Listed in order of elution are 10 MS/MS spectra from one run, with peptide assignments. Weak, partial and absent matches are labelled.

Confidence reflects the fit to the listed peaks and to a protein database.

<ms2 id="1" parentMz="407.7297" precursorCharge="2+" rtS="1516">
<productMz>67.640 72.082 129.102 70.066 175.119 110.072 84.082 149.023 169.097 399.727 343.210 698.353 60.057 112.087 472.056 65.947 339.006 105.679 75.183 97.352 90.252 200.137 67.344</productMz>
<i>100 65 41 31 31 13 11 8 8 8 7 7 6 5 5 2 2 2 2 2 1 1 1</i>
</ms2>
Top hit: no confident match
Precursor neutral mass: 813.445 Da

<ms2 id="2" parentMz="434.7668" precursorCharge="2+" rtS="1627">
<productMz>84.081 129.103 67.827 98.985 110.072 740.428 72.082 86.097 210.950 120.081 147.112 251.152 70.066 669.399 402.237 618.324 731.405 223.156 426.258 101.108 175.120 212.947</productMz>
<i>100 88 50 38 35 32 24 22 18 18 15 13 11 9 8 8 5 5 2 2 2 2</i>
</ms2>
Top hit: no peptide assigned
Precursor neutral mass: 867.519 Da

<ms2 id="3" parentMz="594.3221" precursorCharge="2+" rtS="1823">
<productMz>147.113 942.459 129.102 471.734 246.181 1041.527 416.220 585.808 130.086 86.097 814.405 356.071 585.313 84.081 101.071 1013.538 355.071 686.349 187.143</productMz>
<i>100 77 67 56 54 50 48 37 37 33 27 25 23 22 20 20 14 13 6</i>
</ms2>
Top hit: LTGREEQQVK, probability 85%; anything else, probability 15%
Share of listed intensity explained: 88%
Precursor neutral mass: 1186.630 Da
Ions assigned:
* 84.081 = K-NH3 immonium
* 86.097 = L/I immonium
* 101.071 = Q immonium
* 129.102 = y1-H2O
* 130.086 = y1-NH3
* 147.113 = y1
* 187.143 = a2
* 246.181 = y2
* 471.734 = b8²⁺
* 585.313 = parent-H2O²⁺
* 585.808 = parent-NH3²⁺
* 686.349 = b6
* 814.405 = b7
* 942.459 = b8
* 1013.538 = a9
* 1041.527 = b9

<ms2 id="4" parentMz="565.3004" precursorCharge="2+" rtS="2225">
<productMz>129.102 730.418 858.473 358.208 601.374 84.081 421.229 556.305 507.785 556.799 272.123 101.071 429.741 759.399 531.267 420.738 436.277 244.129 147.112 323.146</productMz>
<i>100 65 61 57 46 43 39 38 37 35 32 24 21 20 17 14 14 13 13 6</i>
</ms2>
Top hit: DGVQEGQLRK, probability 65%; DGVQEGQIRK, probability 25%
Precursor neutral mass: 1128.586 Da
Ions assigned (first sequence):
* 84.081 = K-NH3 immonium
* 101.071 = Q immonium
* 129.102 = y1-H2O
* 147.112 = y1
* 244.129 = a3
* 272.123 = b3
* 420.738 = y7-H2O²⁺
* 421.229 = y7-NH3²⁺
* 429.741 = y7²⁺
* 507.785 = y9²⁺
* 601.374 = y5
* 730.418 = y6
* 858.473 = y7

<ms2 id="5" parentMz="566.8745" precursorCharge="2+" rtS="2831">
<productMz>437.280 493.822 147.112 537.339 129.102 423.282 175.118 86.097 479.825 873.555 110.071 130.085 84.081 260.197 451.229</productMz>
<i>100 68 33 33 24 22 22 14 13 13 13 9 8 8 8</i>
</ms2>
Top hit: KFLAALTKIK, probability 35%; anything else, probability 65%
Precursor neutral mass: 1131.734 Da
Ions assigned:
* 84.081 = K-NH3 immonium
* 86.097 = L/I immonium
* 129.102 = y1-H2O
* 130.085 = y1-NH3
* 147.112 = y1
* 260.197 = y2
* 437.280 = b8²⁺
* 493.822 = b9²⁺
* 873.555 = b8

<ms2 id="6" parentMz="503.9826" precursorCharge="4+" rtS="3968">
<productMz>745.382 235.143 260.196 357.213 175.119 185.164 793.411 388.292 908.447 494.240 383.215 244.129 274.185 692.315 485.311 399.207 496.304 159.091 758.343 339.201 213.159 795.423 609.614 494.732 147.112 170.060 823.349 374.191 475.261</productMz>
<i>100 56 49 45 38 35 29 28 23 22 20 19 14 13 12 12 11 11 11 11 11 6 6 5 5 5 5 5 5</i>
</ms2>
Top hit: unassigned
Precursor neutral mass: 2011.901 Da

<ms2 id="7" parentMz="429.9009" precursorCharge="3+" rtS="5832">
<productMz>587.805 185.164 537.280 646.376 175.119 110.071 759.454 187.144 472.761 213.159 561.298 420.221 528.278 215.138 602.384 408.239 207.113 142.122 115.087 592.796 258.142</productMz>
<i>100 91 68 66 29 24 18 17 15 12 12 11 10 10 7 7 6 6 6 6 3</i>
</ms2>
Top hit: LTEEIERLER, probability 98%
Share of listed intensity explained: 49%
Precursor neutral mass: 1286.681 Da
Ions assigned:
* 175.119 = y1
* 187.144 = a2
* 215.138 = b2
* 408.239 = y6²⁺
* 472.761 = y7²⁺
* 528.278 = y8-H2O²⁺
* 537.280 = y8²⁺
* 587.805 = y9²⁺

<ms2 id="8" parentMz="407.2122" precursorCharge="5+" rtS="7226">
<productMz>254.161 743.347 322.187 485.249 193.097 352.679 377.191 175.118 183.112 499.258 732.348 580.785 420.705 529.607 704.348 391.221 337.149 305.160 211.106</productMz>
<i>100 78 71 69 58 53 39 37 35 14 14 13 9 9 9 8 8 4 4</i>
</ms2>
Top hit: no confident match
Precursor neutral mass: 2031.025 Da

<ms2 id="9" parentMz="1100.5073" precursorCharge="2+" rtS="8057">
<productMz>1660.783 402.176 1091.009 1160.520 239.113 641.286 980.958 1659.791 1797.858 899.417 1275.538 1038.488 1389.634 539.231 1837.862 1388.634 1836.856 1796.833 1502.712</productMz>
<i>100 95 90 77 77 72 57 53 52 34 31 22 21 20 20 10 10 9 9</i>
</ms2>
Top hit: not identified
Precursor neutral mass: 2199.000 Da
A peptide near this m/z would explain some peaks: THYHGTLIDGTVFDSSYER, 2+, precursor 1099.51. Ions: b2 239.113, b3 402.176, y5 641.286, y10 1160.520, y12 1388.634, y15 1659.791

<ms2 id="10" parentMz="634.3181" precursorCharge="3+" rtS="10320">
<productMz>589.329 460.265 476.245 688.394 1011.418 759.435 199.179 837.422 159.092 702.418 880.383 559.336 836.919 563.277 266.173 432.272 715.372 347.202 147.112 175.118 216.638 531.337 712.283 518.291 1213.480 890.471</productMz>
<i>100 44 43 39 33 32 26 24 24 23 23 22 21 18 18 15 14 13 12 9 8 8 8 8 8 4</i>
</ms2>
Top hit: unknown
Precursor neutral mass: 1899.932 Da

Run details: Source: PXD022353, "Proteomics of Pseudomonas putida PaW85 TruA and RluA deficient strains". The sample originates from Pseudomonas putida KT2440. Sample conditions: strain: PaW85 (KT2440 isogenic); material: whole cells; genotype: rluA deletion; medium: M9 glucose + casamino acids; time: mid-log phase. Cleaved with trypsin. Instrument: LTQ Orbitrap XL.